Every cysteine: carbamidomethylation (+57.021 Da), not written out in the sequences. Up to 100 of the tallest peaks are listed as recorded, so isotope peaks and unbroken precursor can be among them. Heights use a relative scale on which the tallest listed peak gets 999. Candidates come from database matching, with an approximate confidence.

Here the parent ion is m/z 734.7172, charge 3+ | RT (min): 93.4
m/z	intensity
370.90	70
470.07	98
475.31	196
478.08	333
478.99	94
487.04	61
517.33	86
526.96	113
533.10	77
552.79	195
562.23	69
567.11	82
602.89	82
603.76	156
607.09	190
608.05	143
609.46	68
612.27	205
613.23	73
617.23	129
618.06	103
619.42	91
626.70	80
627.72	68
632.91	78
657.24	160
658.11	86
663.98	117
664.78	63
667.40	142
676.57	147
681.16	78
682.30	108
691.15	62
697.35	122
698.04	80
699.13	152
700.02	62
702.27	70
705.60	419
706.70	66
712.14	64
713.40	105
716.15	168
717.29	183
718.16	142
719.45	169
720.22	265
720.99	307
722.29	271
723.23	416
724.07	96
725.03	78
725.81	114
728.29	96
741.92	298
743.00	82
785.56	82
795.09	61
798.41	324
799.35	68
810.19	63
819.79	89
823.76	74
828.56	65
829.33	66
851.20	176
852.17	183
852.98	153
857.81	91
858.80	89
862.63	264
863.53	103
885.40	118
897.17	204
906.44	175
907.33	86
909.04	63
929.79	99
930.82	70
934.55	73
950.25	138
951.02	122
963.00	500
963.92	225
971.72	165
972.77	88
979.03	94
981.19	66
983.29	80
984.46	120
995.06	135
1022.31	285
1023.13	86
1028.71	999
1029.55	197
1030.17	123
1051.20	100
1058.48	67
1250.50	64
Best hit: CN(-17.03)LVGKPVVTATQMLESMIK
P(correct): 60%
Peaks accounted for: 370.90 is b3; 470.07 is b4; 478.08 is y4; 478.99 is y4 isotope; 526.96 is b5; 607.09 is y5; 612.27 is b12^2+; 626.70 is y11^2+; 702.27 is y6-H2O; 720.22 is y6; 725.81 is y13^2+; 741.92 is b14^2+; 798.41 is b15^2+; 829.33 is y15-H2O^2+; 851.20 is y7; 906.44 is b17^2+; 950.25 is b9; 963.00 is b18-H2O^2+; 971.72 is b18^2+; 1028.71 is b19^2+

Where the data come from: The digesting enzyme was trypsin. Fragmentation mode: CID. Fragment masses are of low resolution, good to about 0.5 m/z.